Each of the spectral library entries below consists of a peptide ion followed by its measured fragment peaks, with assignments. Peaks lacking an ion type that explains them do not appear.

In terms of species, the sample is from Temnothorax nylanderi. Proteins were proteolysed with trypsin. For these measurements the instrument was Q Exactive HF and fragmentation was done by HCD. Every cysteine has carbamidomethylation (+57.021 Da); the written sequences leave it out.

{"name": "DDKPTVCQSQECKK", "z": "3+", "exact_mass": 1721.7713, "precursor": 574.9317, "data": {"171.113": [21, "int(PT-28)"], "181.098": [23, "int(PT-18)"], "199.109": [12, "int(PT)"], "341.149": [14, "b3-18"], "435.240": [25, "y3"], "539.253": [15, "b5-18"], "557.252": [14, "b5"], "564.284": [21, "y4"], "583.773": [23, "y9^2"], "634.292": [28, "y10^2"], "638.316": [15, "b6-18"], "656.325": [38, "b6"], "674.311": [24, "y11-17^2"], "682.822": [100, "y11^2"], "779.377": [48, "y6"], "890.408": [33, "y7-17"], "907.436": [18, "y7"], "1067.463": [49, "y8"]}}
Estimated confidence: 0.99

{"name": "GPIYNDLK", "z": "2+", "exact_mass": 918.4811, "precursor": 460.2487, "data": {"127.087": [100, "a2"], "129.102": [34, "y1-18"], "130.086": [16, "y1-17"], "136.076": [35, "Y immonium"], "147.113": [53, "y1"], "155.082": [74, "b2"], "240.172": [12, "a3"], "260.196": [32, "y2"], "489.269": [16, "y4"], "652.332": [52, "y5"], "765.418": [24, "y6"]}}
Estimated confidence: 0.99

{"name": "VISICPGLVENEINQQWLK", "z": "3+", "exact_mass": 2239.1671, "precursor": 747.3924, "data": {"155.081": [13, "int(PG)"], "159.093": [22, "W immonium"], "173.129": [13, "int(IS-28)"], "185.165": [100, "a2"], "201.124": [23, "int(IS)"], "213.160": [34, "b2"], "226.083": [11, "int(EN-18)"], "228.136": [13, "int(IN)"], "243.107": [17, "int(NQ)"], "244.095": [13, "int(EN)"], "260.197": [42, "y2"], "268.166": [25, "int(PGL)"], "282.182": [36, "b3-18"], "300.191": [26, "b3"], "315.112": [18, "int(CPG)"], "361.153": [25, "int(SIC)"], "367.232": [30, "int(PGLV)"], "371.168": [25, "int(NQQ)"], "446.277": [29, "y3"], "574.341": [14, "y4"], "702.382": [18, "y5"], "727.374": [23, "b7"], "816.434": [84, "y6"], "929.534": [23, "y7"], "1172.610": [19, "y9"], "1283.637": [14, "y10-18"], "1301.669": [29, "y10"]}}
Estimated confidence: 0.90